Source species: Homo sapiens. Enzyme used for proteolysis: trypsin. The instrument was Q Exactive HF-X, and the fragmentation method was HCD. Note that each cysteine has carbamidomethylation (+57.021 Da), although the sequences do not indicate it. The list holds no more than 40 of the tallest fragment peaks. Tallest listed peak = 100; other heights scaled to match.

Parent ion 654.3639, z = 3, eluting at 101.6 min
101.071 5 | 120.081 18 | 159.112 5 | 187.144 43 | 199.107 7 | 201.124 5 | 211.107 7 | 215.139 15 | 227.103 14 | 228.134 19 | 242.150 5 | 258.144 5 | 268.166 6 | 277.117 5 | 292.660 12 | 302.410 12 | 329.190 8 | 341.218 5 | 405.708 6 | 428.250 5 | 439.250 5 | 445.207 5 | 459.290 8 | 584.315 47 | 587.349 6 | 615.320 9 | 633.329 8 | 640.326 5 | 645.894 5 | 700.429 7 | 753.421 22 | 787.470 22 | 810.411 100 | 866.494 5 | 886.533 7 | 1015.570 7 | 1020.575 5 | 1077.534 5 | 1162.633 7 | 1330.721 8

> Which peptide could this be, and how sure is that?
VQLSPDLLATLPEPASPGR
Probability correct: 99%
Also possible: none in contention

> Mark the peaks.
{"immonium Q": 101.071, "internal-PE-CO": 199.107, "internal-LS": 201.124, "b2-NH3": 211.107, "internal-PE": 227.103, "b2": 228.134, "internal-QL": 242.150, "y6²⁺": 292.660, "y3": 329.190, "b3": 341.218, "y8²⁺": 405.708, "b4": 428.250, "y6": 584.315, "b6": 640.326, "b7": 753.421, "y8": 810.411, "b8": 866.494, "b10-H2O": 1020.575}
Likely also present: TILGTM(+15.99)PAFEVSLQALQK, charge 3, m/z 655.03; its peaks: b2 215.139, y4 459.290, y5 587.349, b6 633.329, y6 700.429, y7 787.470, y8 886.533, y9 1015.570